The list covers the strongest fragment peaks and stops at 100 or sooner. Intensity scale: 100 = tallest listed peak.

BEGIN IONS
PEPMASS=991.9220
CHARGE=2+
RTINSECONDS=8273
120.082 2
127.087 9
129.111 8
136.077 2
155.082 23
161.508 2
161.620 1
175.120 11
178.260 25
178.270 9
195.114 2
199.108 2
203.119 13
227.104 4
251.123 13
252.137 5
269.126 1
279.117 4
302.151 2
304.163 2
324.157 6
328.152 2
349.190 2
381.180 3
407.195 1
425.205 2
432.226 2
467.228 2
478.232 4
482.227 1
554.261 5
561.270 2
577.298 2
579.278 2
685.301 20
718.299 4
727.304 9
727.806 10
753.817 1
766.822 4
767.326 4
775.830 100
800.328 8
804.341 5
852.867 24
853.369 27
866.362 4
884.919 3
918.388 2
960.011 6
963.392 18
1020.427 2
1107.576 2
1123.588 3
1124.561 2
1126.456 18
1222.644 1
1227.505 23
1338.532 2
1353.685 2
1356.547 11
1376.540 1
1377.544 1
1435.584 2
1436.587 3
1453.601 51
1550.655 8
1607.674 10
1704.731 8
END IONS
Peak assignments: {"175.120": "y1 +R", "304.163": "y2 +E", "467.228": "y3 +Y", "554.261": "y4 +S", "685.301": "y5 +M", "800.328": "y6 +D", "963.392": "y7 +Y", "1126.456": "y8 +Y", "1227.505": "y9 +T", "1356.547": "y10 +E", "1453.601": "y11 +P", "727.304": "y11^2+", "1550.655": "y12 +P", "775.830": "y12^2+", "1607.674": "y13 +G", "804.341": "y13^2+", "1704.731": "y14 +P", "852.867": "y14^2+", "918.388": "y15^2+ +M", "279.117": "b2 +FM", "1338.532": "y10-H2O", "1435.584": "y11-H2O", "718.299": "y11-H2O^2+", "766.822": "y12-H2O^2+", "251.123": "a2", "127.087": "int. PG-CO", "155.082": "int. PG", "195.114": "int. PP", "199.108": "int. PE-CO", "227.104": "int. PE", "252.137": "int. PGP", "324.157": "int. PPE", "328.152": "int. PET", "349.190": "int. PGPP", "381.180": "int. GPPE", "425.205": "int. PPET", "478.232": "int. PGPPE", "579.278": "int. PGPPET", "120.082": "imm. F", "136.077": "imm. Y", "727.806": "y11^2+ 13C", "767.326": "y12-H2O^2+ 13C", "853.369": "y14^2+ 13C", "1436.587": "y11-H2O 13C"}
Suggested sequence: FMPGPPETYYDMSYER - high, 99%
Molecular formula: C90H123N19O28S2 | Precursor mass error: +3.4 ppm | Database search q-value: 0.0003 | Species: Rhizobium etli | Measured neutral mass: 1981.829 Da

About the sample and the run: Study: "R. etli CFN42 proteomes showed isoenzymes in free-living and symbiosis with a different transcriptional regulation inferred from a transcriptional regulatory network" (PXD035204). Derived from Rhizobium etli CFN 42. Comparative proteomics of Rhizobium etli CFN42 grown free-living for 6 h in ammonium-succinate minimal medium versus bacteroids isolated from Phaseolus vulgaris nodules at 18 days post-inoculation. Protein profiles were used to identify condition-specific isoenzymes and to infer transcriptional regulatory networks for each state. Sample conditions: strain: CFN42; material: bacteroids from root nodules; setting: symbiosis with Phaseolus vulgaris; time: 18 days post-inoculation. Proteins were subjected to digestion with trypsin. Recorded with HCD fragmentation (instrument: LTQ).